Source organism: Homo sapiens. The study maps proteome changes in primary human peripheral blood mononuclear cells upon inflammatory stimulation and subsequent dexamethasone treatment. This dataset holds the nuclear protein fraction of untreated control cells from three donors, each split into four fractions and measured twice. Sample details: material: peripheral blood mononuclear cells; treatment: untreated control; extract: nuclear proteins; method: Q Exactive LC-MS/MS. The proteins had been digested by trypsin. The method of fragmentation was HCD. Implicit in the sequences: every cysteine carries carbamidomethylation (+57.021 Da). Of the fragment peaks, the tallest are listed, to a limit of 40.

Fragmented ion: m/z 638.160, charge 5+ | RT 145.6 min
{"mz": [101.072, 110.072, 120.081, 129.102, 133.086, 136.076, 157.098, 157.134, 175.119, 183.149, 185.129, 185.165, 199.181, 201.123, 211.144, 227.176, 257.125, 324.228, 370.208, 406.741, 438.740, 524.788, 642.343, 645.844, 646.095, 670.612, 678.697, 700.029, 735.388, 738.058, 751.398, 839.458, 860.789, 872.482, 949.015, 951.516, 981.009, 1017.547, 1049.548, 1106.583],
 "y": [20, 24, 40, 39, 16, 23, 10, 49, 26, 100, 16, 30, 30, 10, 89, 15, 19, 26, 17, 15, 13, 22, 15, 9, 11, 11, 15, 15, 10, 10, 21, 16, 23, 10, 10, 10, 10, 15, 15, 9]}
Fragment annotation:
101.072 imm Q
110.072 imm H
157.134 a2
175.119 y1
185.129 b2
257.125 internal GAQ
324.228 internal LPL
370.208 internal GAQL
406.741 y7-CH4SO(2+)
438.740 y7(2+)
700.029 y18(3+)
860.789 y23(3+)
949.015 y17-CH4SO(2+)
981.009 y17(2+)
1017.547 y18-CH4SO(2+)
1049.548 y18(2+)
Peptide call: ALPLIVGAQLIHADKLGEKVEDSTM[+15.9949]PIRR (confidence 60%); alternatively another sequence or form (confidence 40%)